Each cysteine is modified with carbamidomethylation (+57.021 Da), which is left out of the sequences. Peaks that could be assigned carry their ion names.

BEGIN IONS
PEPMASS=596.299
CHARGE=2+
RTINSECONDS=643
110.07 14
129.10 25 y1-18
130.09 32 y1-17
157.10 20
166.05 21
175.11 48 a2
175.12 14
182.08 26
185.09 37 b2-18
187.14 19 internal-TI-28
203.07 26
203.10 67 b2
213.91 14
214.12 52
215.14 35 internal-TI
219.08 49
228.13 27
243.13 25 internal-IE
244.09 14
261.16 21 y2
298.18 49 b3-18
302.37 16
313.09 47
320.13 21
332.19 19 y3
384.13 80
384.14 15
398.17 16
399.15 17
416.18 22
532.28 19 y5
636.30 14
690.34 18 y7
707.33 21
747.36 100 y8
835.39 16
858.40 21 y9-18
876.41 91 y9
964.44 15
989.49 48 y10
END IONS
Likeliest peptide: TTIEGSAAEANK, 99%
Elemental formula: C48H82N14O21 | Matched intensity: 54% | Cleavages seen: 7 of 11 | Cleavage: one end was not made by the enzyme | Order not fixed by the main ion series: S6-A7, A8-E9, N11-K12

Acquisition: This one is from Legionella pneumophila. For digestion, trypsin was used. MS/MS on Q Exactive, fragmentation by HCD.